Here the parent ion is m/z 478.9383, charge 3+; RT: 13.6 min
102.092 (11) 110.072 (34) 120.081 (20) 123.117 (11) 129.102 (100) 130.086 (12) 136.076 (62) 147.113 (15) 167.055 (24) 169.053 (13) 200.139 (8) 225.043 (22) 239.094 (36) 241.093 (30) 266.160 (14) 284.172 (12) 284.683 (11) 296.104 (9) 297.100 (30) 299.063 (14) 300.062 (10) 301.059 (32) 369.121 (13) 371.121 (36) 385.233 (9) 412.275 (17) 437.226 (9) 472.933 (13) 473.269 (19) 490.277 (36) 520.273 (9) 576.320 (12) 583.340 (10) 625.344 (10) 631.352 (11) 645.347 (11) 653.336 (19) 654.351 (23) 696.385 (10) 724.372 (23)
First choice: RVAYYAKWIHK
Match confidence: near certain
Modifications: none
Chemical formula: C70H103N19O14
Cleavages seen: 6 of 10
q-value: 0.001
Organism: Homo sapiens
Neutral mass: 1433.793 Da
Order not fixed by the main ion series: R1-Y4, W8-I9
Labelled peaks:
y_1-H2O+	129.102
immonium Y	136.076
b_4+	490.277
immonium H	110.072
b_6+	724.372
b_2-NH3++	120.081
y_7++	473.269
b_5+	653.336
y_1+	147.113
y_2-H2O+	266.160
prec-H2O+++	472.933
y_1-NH3+	130.086
b_9++	576.320
y_2+	284.172
a_5+	625.344
y_4+	583.340
a_6+	696.385
internal-WIH	437.226

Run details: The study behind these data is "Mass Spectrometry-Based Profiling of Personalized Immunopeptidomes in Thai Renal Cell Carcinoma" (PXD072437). Origin (species): Homo sapiens. Sample conditions: material: kidney tumour tissue; clinical group: renal cell carcinoma; extract: HLA class I immunopeptides (W6/32 immunoprecipitation); fraction: 3. No protease was added before measurement. Run on Q Exactive HF.